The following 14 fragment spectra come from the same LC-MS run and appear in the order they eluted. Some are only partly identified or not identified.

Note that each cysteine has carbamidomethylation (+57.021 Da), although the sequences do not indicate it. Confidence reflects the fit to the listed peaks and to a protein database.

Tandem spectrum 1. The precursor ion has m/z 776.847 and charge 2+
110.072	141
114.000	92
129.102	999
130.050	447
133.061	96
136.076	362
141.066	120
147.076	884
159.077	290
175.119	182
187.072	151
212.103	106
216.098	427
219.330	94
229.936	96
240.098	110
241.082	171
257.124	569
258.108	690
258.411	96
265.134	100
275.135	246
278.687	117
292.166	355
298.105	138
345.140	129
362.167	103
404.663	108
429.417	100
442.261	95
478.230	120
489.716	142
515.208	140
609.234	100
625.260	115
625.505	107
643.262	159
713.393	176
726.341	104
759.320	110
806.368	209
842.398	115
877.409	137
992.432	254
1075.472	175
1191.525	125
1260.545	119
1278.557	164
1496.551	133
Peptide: GEYKPSGSADQASQQ (99%)
Bonds covered: 8 of 14
Peak annotations: 130.050 (y1-17) | 136.076 (immonium Y) | 147.076 (y1) | 159.077 (a2) | 187.072 (b2) | 216.098 (int SQ) | 257.124 (y2-18) | 258.108 (y2-17) | 275.135 (y2) | 292.166 (int YK) | 345.140 (y3-17) | 362.167 (y3) | 478.230 (b4) | 515.208 (int PSGSAD) | 806.368 (b8) | 877.409 (b9) | 992.432 (b10) | 1075.472 (y11) | 1191.525 (b12) | 1260.545 (b13-18) | 1278.557 (b13)

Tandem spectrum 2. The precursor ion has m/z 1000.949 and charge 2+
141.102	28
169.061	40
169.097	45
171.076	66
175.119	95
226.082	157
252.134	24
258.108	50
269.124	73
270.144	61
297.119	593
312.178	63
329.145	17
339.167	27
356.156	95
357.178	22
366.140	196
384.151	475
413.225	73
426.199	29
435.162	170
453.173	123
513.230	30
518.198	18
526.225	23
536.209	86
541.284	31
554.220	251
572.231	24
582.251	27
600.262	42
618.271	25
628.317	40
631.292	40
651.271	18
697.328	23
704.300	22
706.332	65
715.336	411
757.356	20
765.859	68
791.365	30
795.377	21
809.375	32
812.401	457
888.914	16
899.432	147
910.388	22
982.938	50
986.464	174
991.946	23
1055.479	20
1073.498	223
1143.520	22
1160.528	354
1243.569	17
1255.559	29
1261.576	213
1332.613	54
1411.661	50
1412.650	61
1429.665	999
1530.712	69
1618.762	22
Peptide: AN(-17.03)GASSTPATSSSSPSSQTHR (70%) or something unlisted (30%)
Peak annotations: 141.102 (int PA-28) | 169.061 (b2) | 169.097 (int PA) | 175.119 (y1) | 226.082 (b3) | 252.134 (int TPA-18) | 269.124 (a4) | 270.144 (int TPA) | 297.119 (b4) | 312.178 (y2) | 356.156 (a5) | 357.178 (int STPA) | 366.140 (b5-18) | 384.151 (b5) | 413.225 (y3) | 453.173 (b6-18) | 541.284 (y4) | 554.220 (b7-18) | 572.231 (b7) | 628.317 (y5) | 631.292 (y12^2) | 651.271 (b8-18) | 706.332 (y14-18^2) | 765.859 (y15^2) | 795.377 (y7-17) | 809.375 (y16^2) | 812.401 (y7) | 899.432 (y8) | 910.388 (b11-18) | 986.464 (y9) | 991.946 (prec-18^2) | 1055.479 (y10-18) | 1073.498 (y10) | 1160.528 (y11) | 1243.569 (y12-18) | 1261.576 (y12) | 1332.613 (y13) | 1411.661 (y14-18) | 1412.650 (y14-17) | 1429.665 (y14) | 1530.712 (y15)

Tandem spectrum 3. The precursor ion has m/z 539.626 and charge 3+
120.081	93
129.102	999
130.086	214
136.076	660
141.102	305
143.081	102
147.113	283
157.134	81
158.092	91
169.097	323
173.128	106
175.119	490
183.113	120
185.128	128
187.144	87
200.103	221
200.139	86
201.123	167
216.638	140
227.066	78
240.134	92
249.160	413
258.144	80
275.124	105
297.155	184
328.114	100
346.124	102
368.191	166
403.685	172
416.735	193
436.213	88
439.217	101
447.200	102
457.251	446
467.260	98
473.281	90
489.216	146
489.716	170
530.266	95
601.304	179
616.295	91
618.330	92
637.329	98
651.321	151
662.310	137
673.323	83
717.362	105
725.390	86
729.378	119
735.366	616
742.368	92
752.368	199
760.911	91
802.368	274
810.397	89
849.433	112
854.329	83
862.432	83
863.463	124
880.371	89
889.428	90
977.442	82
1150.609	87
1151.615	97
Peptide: PAAQVSTVKPAQYEK (99%)
Bonds covered: 8 of 14
Peak annotations: 129.102 (y1-18) | 130.086 (y1-17) | 136.076 (immonium Y) | 141.102 (a2) | 147.113 (y1) | 169.097 (b2) | 240.134 (b3) | 258.144 (y2-18) | 297.155 (int PAQ) | 368.191 (b4) | 439.217 (y3) | 467.260 (b5) | 637.329 (b7-18) | 717.362 (y6-18) | 735.366 (y6) | 863.463 (y7) | 1150.609 (y10) | 1151.615 (y10+i)

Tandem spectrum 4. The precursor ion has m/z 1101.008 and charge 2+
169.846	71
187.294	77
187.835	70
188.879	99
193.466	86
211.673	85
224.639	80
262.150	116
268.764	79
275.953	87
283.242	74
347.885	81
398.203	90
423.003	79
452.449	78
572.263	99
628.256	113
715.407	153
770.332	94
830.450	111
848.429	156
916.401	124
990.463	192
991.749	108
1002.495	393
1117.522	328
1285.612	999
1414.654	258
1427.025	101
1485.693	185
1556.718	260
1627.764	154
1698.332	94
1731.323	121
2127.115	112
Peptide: TNETGAAAAEPAN(+0.98)GDQQNVVSR (90%)
Bonds covered: 9 of 21
Peak annotations: 262.150 (y2) | 628.256 (b7-17) | 770.332 (b9-17) | 830.450 (y7) | 916.401 (b10) | 1002.495 (y9) | 1117.522 (y10) | 1285.612 (y12) | 1414.654 (y13) | 1485.693 (y14) | 1556.718 (y15) | 1627.764 (y16)

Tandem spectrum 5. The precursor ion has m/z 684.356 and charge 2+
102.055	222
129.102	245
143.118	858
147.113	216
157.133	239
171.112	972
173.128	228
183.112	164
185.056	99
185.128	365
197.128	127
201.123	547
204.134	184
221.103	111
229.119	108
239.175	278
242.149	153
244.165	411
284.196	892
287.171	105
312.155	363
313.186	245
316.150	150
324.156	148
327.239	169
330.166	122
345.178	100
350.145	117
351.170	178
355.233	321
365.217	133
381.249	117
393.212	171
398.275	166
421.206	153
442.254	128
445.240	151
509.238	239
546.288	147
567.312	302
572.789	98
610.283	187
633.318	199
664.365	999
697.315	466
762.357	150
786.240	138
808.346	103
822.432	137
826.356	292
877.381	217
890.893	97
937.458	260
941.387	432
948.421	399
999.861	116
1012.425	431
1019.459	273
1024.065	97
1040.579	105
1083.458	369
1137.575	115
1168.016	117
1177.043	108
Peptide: EVTVDSAPPPEPK as its M+2 isotope (90%)
Bonds covered: 8 of 12
Peak annotations: 102.055 (a1) | 129.102 (y1-18) | 147.113 (y1) | 201.123 (a2) | 229.119 (b2) | 244.165 (y2) | 312.155 (b3-18) | 316.150 (int TVD) | 324.156 (int PPE) | 330.166 (b3) | 421.206 (int PPPE) | 567.312 (y5) | 664.365 (y6) | 822.432 (y8) | 937.458 (y9) | 1137.575 (y11)

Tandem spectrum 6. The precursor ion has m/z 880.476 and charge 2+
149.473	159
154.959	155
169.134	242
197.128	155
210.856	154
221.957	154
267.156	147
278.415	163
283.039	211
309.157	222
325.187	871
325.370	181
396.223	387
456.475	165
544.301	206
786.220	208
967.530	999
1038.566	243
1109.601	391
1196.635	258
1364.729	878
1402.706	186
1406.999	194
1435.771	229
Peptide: PVQAPASAAPAPTAAVGQR (90%)
Bonds covered: 7 of 18
Peak annotations: 169.134 (a2) | 197.128 (b2) | 325.187 (b3) | 396.223 (b4) | 967.530 (y10) | 1038.566 (y11) | 1109.601 (y12) | 1196.635 (y13) | 1364.729 (y15) | 1435.771 (y16)

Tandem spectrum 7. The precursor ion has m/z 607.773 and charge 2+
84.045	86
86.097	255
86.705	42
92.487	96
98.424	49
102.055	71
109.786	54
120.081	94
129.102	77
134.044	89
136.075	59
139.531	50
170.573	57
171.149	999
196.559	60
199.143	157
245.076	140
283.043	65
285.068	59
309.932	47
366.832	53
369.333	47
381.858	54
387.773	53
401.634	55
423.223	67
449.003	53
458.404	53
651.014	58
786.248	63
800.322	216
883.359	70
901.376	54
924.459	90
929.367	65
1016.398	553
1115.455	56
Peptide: VVSESSEVIED with a sodium ion in place of a proton (+21.982 Da); the site is not settled (90%)
Peak annotations: 84.045 (immonium E-18) | 86.097 (immonium L/I) | 102.055 (immonium E) | 134.044 (y1) | 171.149 (a2) | 199.143 (b2) | 285.068 (y2) | 800.322 (y7) | 929.367 (y8) | 1016.398 (y9)

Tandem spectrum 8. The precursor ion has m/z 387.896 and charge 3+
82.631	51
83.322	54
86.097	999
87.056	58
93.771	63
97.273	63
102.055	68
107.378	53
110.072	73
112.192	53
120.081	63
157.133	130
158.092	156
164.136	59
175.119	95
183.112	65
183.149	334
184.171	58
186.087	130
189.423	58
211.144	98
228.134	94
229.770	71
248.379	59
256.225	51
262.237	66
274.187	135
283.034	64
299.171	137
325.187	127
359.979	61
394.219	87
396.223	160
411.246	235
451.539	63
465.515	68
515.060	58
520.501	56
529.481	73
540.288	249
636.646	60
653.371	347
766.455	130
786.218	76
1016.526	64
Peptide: PINAIIEHVR (99%)
Bonds covered: 8 of 9
Peak annotations: 86.097 (immonium L/I) | 87.056 (immonium N) | 102.055 (immonium E) | 110.072 (immonium H) | 158.092 (y1-17) | 175.119 (y1) | 183.149 (a2) | 186.087 (int NA) | 211.144 (b2) | 228.134 (int IN) | 274.187 (y2) | 299.171 (int INA) | 325.187 (b3) | 394.219 (y3-17) | 396.223 (b4) | 411.246 (y3) | 540.288 (y4) | 653.371 (y5) | 766.455 (y6)

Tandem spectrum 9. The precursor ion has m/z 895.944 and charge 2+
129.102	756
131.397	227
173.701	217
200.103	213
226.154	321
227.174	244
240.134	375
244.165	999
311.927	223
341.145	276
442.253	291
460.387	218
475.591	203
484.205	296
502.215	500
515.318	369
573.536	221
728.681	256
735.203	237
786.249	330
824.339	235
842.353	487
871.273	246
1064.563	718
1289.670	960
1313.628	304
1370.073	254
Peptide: EKEDPQN(+0.98)GTYIGLTPK (90%)
Bonds covered: 5 of 15
Peak annotations: 129.102 (y1-18) | 226.154 (y2-18) | 240.134 (b2-18) | 244.165 (y2) | 341.145 (int DPQ) | 484.205 (b4-18) | 502.215 (b4) | 515.318 (y5) | 824.339 (b7-18) | 842.353 (b7) | 1064.563 (y10) | 1289.670 (y12)

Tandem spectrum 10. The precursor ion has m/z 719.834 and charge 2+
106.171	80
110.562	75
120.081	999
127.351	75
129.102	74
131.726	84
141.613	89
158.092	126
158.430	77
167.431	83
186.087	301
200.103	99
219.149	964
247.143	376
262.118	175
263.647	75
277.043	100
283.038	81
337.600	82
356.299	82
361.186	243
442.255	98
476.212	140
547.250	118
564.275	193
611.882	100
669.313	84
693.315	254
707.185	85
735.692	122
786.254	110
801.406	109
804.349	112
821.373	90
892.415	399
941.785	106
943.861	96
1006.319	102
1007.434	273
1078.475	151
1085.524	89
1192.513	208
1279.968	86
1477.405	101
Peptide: VFNADAQEAW(+31.99)QK (85%) or something unlisted (15%)
Bonds covered: 7 of 11
Peak annotations: 120.081 (immonium F) | 129.102 (y1-18) | 158.092 (int NA-28) | 186.087 (int NA) | 200.103 (int AQ) | 219.149 (a2) | 247.143 (b2) | 262.118 (int FN) | 361.186 (b3) | 476.212 (y3-17) | 547.250 (b5) | 564.275 (y4) | 693.315 (y5) | 804.349 (y6-17) | 821.373 (y6) | 892.415 (y7) | 1007.434 (y8) | 1078.475 (y9) | 1192.513 (y10)

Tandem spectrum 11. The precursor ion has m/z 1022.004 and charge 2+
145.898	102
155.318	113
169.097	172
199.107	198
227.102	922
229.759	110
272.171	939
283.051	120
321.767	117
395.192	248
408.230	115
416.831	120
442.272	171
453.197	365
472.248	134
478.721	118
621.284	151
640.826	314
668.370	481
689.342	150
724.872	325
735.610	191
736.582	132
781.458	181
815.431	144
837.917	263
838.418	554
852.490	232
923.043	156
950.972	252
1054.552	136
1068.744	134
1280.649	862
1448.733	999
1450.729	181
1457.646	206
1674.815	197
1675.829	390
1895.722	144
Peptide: AAPEPEPAPESDALPVAEPR (99%)
Bonds covered: 10 of 19
Peak annotations: 169.097 (int AP) | 199.107 (int PE-28) | 227.102 (int PE) | 272.171 (y2) | 395.192 (int APEP) | 453.197 (int PEPE) | 472.248 (y4) | 621.284 (int PEPEPA) | 640.826 (y12^2) | 668.370 (y6) | 724.872 (y14^2) | 781.458 (y7) | 837.917 (y16^2) | 852.490 (y8) | 950.972 (y18^2) | 1054.552 (y10) | 1280.649 (y12) | 1448.733 (y14) | 1674.815 (y16) | 1675.829 (y16+i)

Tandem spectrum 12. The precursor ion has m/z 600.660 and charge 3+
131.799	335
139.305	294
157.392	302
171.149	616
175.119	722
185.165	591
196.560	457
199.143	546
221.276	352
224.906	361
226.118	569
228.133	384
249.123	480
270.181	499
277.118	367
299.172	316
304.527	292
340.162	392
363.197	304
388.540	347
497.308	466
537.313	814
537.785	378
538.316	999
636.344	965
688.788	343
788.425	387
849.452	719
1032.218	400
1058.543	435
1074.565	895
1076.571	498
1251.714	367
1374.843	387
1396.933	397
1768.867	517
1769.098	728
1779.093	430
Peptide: VVAVQPMPQNVNVTFR as its M+1 isotope (90%)
Bonds covered: 7 of 15
Peak annotations: 171.149 (a2) | 175.119 (y1) | 199.143 (b2) | 270.181 (b3) | 299.172 (int AVQ) | 340.162 (int PQN) | 497.308 (b5) | 537.785 (y9^2) | 636.344 (y5) | 849.452 (y7) | 1074.565 (y9)

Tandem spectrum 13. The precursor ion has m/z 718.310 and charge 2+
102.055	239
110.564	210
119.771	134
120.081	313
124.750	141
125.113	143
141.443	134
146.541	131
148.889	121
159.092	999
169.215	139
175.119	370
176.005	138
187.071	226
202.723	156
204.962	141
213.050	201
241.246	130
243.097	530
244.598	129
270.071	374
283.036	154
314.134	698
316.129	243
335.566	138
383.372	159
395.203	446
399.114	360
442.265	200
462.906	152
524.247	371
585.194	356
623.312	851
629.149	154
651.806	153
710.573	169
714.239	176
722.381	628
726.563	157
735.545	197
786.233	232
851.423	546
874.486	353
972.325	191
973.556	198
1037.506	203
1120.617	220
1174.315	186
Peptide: DN(-17.03)GEWEVVEGYR (75%) or something unlisted (25%)
Peak annotations: 102.055 (immonium E) | 159.092 (immonium W) | 175.119 (y1) | 187.071 (int GE) | 213.050 (b2) | 270.071 (b3) | 316.129 (int EW) | 395.203 (y3) | 399.114 (b4) | 524.247 (y4) | 585.194 (b5) | 623.312 (y5) | 714.239 (b6) | 722.381 (y6) | 851.423 (y7) | 1037.506 (y8)

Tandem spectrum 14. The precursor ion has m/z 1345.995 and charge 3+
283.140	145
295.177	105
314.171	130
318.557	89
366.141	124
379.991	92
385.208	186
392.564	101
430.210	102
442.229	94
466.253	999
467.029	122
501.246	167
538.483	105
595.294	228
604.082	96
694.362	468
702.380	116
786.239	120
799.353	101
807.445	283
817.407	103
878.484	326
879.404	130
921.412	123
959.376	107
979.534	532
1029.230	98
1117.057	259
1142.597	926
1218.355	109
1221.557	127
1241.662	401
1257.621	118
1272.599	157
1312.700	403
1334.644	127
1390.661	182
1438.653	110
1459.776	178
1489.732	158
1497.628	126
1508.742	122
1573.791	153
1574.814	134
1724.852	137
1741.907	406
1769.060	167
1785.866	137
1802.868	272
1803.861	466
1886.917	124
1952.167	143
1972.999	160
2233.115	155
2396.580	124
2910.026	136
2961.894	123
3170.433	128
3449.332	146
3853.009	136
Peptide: ALEAFGLDSDKWGVNAQPYSGSPANFAVYTAIVEPHGR as its M+1 isotope (98%)
Bonds covered: 20 of 37
Peak annotations: 283.140 (int PAN) | 314.171 (b3) | 385.208 (b4) | 430.210 (int DKW) | 466.253 (y4) | 501.246 (int PANFA) | 595.294 (y5) | 694.362 (y6) | 702.380 (b7) | 807.445 (y7) | 817.407 (b8) | 878.484 (y8) | 979.534 (y9) | 1117.057 (y21^2) | 1142.597 (y10) | 1241.662 (y11) | 1312.700 (y12) | 1390.661 (b13) | 1459.776 (y13) | 1489.732 (b14) | 1508.742 (y28^2) | 1741.907 (y16) | 1802.868 (b17) | 1803.861 (b17+i) | 1972.999 (y19) | 2233.115 (y21)

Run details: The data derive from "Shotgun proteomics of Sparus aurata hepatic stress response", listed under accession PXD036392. The material is from Sparus aurata. Conditions of this sample: material: liver; trial: overcrowding; time: 54 days. Proteolytic enzyme: trypsin. Instrument | Q Exactive.